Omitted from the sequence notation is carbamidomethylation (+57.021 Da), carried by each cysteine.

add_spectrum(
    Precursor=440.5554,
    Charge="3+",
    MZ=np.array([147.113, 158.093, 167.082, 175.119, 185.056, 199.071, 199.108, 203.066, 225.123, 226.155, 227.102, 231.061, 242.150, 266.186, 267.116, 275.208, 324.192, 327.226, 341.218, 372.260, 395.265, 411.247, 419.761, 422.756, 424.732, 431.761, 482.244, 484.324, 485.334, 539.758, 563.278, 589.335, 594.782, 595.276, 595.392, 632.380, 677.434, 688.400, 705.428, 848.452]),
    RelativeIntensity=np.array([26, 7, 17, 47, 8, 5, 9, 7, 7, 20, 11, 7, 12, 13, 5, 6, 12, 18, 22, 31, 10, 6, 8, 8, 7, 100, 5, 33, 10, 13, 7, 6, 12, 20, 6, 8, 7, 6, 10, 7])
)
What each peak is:
y3+: 372.26
y1+: 147.11
y10-NH3++: 595.28
y9++: 539.76
y10-H2O++: 594.78
b2+: 242.15
y5+: 632.38
y7++: 424.73
y7+: 848.45
b2-NH3+: 225.12
y2+: 275.21
y8++: 482.24
Candidates:
1. LQDDSEM(ox)LPKK	0.99
Elemental formula: C55H94N14O21S | Theoretical neutral mass: 1318.6439 Da | Protein's organism: Homo sapiens | Measured neutral mass: 1318.644 Da | Order taken from the database: L1-Q2, S5-E6, M7-L8

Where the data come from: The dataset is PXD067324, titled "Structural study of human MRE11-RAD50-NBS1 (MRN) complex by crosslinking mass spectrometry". This one is from Homo sapiens. Sample details: material: purified recombinant MRN complex with ATM and DNA; strain: Expi293F (expression host); treatment: BS3 crosslinking with 80 bp dsDNA, ATP and ATM; extract: in-gel trypsin digest. The peptides come from proteins digested with trypsin. Instrument for these spectra: Orbitrap Exploris 480. Where isotope peaks gave a fragment's charge, it was converted to its singly charged m/z.